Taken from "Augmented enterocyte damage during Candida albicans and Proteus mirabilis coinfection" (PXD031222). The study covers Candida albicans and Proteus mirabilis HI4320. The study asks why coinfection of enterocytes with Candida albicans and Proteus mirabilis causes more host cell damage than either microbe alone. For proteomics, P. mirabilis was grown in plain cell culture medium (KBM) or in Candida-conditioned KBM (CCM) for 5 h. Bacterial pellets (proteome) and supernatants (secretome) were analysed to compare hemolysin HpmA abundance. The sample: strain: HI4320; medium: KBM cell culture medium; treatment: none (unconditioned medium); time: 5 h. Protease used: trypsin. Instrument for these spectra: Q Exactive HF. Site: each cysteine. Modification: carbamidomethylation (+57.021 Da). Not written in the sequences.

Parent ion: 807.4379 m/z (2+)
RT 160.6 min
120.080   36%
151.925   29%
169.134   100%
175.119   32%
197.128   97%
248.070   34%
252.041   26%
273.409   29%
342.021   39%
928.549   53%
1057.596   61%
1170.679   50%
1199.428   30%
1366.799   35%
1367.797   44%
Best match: SCPVIELAQQLISR
Match confidence: 90%
Competing matches: none in contention
Modifications: only the fixed ones
Calculated monoisotopic mass: 1612.8607 Da
Precursor mass error: +0.4 ppm
Share of listed intensity explained: 45%
Cleavages seen: 5 of 13
Organism: Proteus mirabilis
Measured neutral mass: 1612.861 Da
Order not fixed by the main ion series: S1-C2, P3-V4, L7-S13
Ions assigned: 175.119 = y1, 248.070 = b2, 928.549 = y8, 1057.596 = y9, 1170.679 = y10, 1366.799 = y12, 1367.797 = y12 13C